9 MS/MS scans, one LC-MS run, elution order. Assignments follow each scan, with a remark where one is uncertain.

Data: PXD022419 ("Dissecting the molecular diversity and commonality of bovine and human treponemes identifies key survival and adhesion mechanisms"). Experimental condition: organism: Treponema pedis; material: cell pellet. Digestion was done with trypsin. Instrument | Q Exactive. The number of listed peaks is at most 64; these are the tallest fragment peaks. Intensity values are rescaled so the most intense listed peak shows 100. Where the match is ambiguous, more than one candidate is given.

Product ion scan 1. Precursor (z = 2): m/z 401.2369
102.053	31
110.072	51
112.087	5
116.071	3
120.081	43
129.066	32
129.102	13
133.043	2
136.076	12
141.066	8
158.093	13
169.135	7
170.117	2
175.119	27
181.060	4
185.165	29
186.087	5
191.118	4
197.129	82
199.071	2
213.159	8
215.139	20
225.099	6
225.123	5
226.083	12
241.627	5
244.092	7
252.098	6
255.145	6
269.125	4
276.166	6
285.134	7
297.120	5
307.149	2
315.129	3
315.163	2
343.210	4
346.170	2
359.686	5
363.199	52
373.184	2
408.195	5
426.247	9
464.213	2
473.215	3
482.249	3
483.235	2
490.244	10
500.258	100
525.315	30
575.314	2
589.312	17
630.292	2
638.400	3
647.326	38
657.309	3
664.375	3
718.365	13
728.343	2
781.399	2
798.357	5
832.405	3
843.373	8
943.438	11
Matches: unidentified
Some peaks fit a peptide that may have been co-isolated: EIENAFHSTR, charge 3, m/z 401.86; its peaks: 175.119 [y1+], 276.166 [y2+], 363.199 [y3+], 500.258 [y4+], 647.326 [y5+], 718.365 [y6+], 832.405 [y7+]

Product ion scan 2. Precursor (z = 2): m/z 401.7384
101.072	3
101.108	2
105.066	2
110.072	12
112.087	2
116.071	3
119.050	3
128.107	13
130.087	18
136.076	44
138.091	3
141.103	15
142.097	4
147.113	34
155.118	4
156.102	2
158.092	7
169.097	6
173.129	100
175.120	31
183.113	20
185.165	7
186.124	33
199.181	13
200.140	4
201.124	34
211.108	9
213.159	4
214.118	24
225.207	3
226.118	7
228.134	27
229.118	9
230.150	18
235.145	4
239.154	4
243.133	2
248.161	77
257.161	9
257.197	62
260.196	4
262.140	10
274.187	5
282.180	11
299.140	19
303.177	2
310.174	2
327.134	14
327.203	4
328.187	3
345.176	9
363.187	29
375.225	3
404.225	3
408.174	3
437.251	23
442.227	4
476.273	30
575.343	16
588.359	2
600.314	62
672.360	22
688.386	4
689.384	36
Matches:
1. INVLDTK [very likely]
Elemental formula: C35H63N9O12 | Monoisotopic mass: 801.4596 Da
Peaks accounted for: 248.161 [y2+], 689.384 [y6+], 147.113 [y1+], 476.273 [y4+], 363.187 [y3+], 228.134 [b2+], 672.360 [y6-NH3+], 130.087 [y1-NH3+], 230.150 [y2-H2O+], 575.343 [y5+], 211.108 [b2-NH3+], 345.176 [y3-H2O+], 327.203 [b3+], 200.140 [a2+], 442.227 [int NVLD], 328.187 [int VLD], 101.108 [immonium K], 310.174 [b3-NH3+]

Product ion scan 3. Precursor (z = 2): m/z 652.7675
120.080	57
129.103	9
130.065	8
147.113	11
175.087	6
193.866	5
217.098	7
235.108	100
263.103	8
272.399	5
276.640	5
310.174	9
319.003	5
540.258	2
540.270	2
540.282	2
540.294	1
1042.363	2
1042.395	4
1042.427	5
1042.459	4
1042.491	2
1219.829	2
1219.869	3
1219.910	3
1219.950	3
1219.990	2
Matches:
1. DFGDSENTEYK [toss-up]
Peaks accounted for: 235.108 [a2+], 120.080 [immonium F], 147.113 [y1+], 310.174 [y2+], 129.103 [y1-H2O+], 263.103 [b2+], 1042.427 [y9+], 540.270 [y4+]

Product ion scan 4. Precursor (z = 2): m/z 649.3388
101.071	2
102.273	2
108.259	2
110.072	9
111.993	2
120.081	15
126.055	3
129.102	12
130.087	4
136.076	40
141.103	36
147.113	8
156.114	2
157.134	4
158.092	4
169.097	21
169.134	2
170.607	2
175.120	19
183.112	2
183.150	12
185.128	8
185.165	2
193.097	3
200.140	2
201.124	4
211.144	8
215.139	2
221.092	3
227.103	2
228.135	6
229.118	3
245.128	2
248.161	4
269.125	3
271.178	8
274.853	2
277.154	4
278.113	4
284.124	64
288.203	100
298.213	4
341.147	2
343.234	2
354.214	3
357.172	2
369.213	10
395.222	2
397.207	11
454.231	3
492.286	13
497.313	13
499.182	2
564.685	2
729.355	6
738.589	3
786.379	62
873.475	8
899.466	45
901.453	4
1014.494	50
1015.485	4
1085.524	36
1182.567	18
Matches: unknown

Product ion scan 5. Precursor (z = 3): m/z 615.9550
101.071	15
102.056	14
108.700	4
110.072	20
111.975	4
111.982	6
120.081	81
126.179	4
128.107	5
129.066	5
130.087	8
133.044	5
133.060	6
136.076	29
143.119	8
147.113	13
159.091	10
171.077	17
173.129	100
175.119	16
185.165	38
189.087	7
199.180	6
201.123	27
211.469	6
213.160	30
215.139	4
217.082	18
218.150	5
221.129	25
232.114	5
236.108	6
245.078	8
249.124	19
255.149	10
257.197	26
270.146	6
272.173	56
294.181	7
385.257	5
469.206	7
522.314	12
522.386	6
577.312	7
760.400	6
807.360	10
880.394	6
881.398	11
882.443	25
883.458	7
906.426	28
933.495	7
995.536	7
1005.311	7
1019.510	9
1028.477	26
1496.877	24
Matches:
1. TDNDEFELSC[+57.0215]IHIPR [very likely]
Elemental formula: C78H120N22O28S | Monoisotopic mass: 1844.8363 Da
Peaks accounted for: 120.081 [immonium F], 272.173 [y2+], 110.072 [immonium H], 217.082 [b2+], 175.119 [y1+], 102.056 [immonium E], 522.314 [y4+], 255.149 [y2-NH3+], 995.536 [y8+], 189.087 [a2+], 133.044 [immonium C(cam)], 385.257 [y3+]

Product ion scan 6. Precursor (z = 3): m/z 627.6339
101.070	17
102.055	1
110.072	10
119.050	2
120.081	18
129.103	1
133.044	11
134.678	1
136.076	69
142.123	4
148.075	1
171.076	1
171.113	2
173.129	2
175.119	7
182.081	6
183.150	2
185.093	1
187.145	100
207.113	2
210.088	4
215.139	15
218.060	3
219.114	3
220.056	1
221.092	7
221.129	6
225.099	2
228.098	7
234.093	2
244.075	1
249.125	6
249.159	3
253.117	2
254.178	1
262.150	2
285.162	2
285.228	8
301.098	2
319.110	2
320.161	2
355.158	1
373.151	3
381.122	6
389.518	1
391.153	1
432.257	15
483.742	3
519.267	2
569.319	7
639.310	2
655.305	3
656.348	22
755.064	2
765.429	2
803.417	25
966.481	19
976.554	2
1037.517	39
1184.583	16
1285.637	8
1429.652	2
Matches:
1. TLYGC[+57.0215]TFAYFSHGLSR at M+1 [very likely]
Elemental formula: C86H122N22O24S | Monoisotopic mass: 1878.8723 Da
Peaks accounted for: 187.145 [a2+], 136.076 [immonium Y], 1037.517 [y9+], 803.417 [y7+], 656.348 [y6+], 966.481 [y8+], 120.081 [immonium F], 1184.583 [y10+], 432.257 [y4+], 215.139 [b2+], 133.044 [immonium C(cam)], 110.072 [immonium H], 1285.637 [y11+], 221.092 [int YG], 569.319 [y5+], 175.119 [y1+], 249.125 [int TF], 381.122 [int YGC[+57.0215]], 221.129 [int TF-CO], 219.114 [int FA], 218.060 [int GC[+57.0215]], 483.742 [y8++], 519.267 [y9++], 285.162 [y5++], 225.099 [int SH], 171.113 [int GL], 262.150 [y2+], 319.110 [int GC[+57.0215]T], 320.161 [y6-NH3++], 301.098 [int GC[+57.0215]T-H2O]

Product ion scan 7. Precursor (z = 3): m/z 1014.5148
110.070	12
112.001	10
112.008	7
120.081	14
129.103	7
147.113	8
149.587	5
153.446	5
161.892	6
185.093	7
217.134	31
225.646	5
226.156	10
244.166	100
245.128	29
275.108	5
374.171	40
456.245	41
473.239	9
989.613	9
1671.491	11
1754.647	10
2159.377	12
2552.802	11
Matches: unknown

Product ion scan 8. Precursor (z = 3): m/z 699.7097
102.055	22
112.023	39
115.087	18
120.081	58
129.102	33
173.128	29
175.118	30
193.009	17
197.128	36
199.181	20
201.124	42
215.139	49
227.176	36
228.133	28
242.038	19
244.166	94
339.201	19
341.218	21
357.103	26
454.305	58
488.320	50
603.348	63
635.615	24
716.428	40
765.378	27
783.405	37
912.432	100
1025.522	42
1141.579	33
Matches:
1. EVSRPVDEILNEIDILSR [very likely]
Elemental formula: C90H153N25O32 | Monoisotopic mass: 2096.1113 Da
Peaks accounted for: 912.432 [b8+], 603.348 [y5+], 488.320 [y4+], 1025.522 [b9+], 201.124 [a2+], 716.428 [y6+], 783.405 [b7+], 197.128 [int PV], 227.176 [int IL], 175.118 [y1+], 228.133 [int LN], 765.378 [b7-H2O+], 102.055 [a1+], 341.218 [int ILN], 199.181 [int IL-CO]

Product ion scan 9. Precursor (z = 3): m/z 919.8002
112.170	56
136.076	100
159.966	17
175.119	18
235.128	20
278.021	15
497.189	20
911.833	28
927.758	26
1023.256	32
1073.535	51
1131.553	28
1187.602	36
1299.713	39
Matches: no reliable match